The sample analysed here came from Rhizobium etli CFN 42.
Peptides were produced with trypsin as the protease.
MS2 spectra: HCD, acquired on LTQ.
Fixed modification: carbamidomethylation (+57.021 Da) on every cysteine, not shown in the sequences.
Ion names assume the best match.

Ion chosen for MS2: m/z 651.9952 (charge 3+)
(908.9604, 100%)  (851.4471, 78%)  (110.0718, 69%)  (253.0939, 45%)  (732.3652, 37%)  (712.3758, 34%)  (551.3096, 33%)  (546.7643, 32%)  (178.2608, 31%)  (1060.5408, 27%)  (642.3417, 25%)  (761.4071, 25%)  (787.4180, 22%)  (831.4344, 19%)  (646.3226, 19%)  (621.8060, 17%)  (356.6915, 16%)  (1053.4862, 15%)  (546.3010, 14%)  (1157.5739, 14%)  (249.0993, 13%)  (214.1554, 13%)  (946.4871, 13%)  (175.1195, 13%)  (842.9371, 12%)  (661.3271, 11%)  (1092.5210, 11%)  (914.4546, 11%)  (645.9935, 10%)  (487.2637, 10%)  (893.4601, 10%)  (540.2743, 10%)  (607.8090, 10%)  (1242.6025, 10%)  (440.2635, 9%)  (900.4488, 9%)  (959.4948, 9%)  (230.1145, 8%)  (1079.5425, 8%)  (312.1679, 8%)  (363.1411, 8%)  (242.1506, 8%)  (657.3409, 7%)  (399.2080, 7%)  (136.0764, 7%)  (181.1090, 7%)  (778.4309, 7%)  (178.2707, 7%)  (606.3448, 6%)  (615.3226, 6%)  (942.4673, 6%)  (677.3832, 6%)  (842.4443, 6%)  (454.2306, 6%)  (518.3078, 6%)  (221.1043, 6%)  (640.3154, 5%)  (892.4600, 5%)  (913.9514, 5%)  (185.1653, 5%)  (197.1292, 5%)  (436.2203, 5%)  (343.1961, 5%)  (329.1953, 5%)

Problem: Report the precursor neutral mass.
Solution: Neutral mass = 3 × (m/z − 1.00728) = 1952.964 Da.

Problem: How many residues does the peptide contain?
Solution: Number of residues: 17.

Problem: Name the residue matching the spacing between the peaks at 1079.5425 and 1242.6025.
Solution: The spacing of 163.0600 matches tyrosine (Y), whose residue mass is 163.0633.

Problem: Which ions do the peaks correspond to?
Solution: {"175.12": "y(1)", "329.20": "y(3)", "487.26": "y(5)", "615.32": "y(6)", "712.38": "y(7)", "356.69": "y(7)^2+", "1157.57": "y(11)", "657.34": "y(12)^2+", "787.42": "y(14)^2+", "851.45": "y(15)^2+", "908.96": "y(16)^2+", "253.09": "b(2)", "399.21": "b(6)^2+", "1079.54": "b(9)", "540.27": "b(9)^2+", "1242.60": "b(10)", "621.81": "b(10)^2+", "312.17": "y(3)-NH3", "842.44": "y(15)-H2O^2+", "842.94": "y(15)-NH3^2+", "900.45": "y(16)-NH3^2+", "363.14": "b(3)-H2O", "661.33": "b(11)-H2O^2+", "645.99": "prec-H2O^3+", "646.32": "prec-NH3^3+", "110.07": "imm. H", "136.08": "imm. Y"}

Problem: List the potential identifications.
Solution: HDQFLRPANYPQGTPGR, probability 99%
Probable co-eluting peptide: QLTQVADGNLSR [z=2] - b(2) 242.15, b(3) 343.20, y(5) 546.30, y(7) 732.37, y(8) 831.43, y(9) 959.49, y(10) 1060.54